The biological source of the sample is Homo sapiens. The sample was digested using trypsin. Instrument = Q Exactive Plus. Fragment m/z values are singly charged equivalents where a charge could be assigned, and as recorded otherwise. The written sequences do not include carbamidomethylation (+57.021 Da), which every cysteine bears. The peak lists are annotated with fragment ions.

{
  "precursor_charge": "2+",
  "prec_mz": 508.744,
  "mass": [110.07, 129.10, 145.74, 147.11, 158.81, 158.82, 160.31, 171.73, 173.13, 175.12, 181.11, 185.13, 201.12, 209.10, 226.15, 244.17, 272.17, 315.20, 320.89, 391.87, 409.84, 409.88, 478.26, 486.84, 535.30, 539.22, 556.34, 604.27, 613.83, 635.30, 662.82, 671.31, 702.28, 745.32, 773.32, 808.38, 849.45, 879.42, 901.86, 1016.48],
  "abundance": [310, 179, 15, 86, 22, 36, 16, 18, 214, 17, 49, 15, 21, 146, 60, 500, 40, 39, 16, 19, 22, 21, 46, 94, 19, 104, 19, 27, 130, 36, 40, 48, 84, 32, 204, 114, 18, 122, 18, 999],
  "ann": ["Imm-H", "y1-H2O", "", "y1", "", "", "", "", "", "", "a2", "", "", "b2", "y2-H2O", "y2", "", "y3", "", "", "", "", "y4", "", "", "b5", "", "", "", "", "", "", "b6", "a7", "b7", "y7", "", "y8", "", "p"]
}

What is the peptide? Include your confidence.
  HANTDYAPK 0.99

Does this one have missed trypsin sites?
The peptide contains none.

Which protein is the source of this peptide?
S phase cyclin A-associated protein in the endoplasmic reticulum (SCAPER, Q9BY12), residues 776 to 784.